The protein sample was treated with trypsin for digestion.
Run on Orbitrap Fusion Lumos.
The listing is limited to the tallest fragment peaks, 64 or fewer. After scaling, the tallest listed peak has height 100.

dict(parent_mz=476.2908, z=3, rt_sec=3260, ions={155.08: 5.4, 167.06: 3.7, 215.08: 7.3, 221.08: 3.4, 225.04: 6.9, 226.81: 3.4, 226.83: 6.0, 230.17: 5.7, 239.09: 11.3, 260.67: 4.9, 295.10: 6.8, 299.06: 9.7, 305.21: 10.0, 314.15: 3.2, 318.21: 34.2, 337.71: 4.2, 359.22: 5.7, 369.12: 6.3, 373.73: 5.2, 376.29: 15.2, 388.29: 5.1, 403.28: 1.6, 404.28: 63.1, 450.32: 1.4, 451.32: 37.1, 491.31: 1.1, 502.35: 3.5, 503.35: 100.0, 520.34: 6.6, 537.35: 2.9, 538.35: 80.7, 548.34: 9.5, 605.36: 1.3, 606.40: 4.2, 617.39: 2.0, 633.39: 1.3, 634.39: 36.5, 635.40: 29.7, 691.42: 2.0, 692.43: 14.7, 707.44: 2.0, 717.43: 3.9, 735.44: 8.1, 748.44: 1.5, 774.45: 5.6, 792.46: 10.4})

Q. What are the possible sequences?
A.
#1 (+304.21)-VVMTGPSK(+304.21) - 0.99

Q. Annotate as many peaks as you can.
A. y1 (451.32) | y2 (538.35) | y3 (635.40) | y3^2 (318.21) | y4 (692.43) | b1 (404.28) | b2 (503.35) | b3 (634.39) | b4 (735.44) | b5 (792.46) | y2-H2O (520.34) | y2-H2O^2 (260.67) | y3-H2O (617.39) | y4-H2O^2 (337.71) | b4-H2O (717.43) | b5-H2O (774.45) | a1 (376.29) | a3 (606.40) | a4 (707.44) | int. GP (155.08) | whole tag (305.21)

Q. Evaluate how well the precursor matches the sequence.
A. m/z (calc) = 476.2910; error = -0.3 ppm.

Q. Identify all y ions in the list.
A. y1, y2, y3 and y4.

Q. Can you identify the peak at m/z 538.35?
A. That's y2 at m/z 538.35, in other words the last 2 residues (SK), charge 1+.

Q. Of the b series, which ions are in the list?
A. b1, b2, b3, b4 and b5.